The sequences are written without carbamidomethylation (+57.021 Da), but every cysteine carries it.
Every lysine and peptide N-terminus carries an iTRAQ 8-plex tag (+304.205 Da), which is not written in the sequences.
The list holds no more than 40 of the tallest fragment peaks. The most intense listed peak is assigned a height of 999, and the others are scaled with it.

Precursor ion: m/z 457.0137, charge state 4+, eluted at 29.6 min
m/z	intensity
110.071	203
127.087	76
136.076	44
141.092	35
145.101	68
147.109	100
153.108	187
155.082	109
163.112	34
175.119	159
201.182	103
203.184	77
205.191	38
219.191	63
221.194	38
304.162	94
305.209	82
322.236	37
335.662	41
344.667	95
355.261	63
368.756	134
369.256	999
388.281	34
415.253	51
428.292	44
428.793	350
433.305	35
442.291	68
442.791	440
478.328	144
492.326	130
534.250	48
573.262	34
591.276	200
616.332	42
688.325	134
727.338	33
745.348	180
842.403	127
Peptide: KFVPGPGTEER
How sure: 0.99
Runners-up: none close
Mods: only the fixed ones
Formula: C68[13C]14H133N21[15N]2O23
Share of listed intensity explained: 58%
Bonds covered: 9 of 10
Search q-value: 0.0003
Order taken from the database: T8-E9
Peak assignments:
mz,ion
127.087,internal-PG-28
155.082,internal-PG
175.119,y1
304.162,y2
335.662,y6-18^2
344.667,y6^2
369.256,b1^2
442.791,b2^2
492.326,b3^2
534.250,y4
573.262,y5-18
591.276,y5
688.325,y6
727.338,y7-18
745.348,y7
842.403,y8

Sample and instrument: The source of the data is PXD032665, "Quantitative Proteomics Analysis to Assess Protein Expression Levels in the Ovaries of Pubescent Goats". Taxon: Capra hircus. Sample conditions: strain: Anhui white goat; material: ovary; itraq mix: prepubertal and pubertal ovaries. Digestion was done with trypsin. Measurements were performed with Q Exactive HF as the instrument.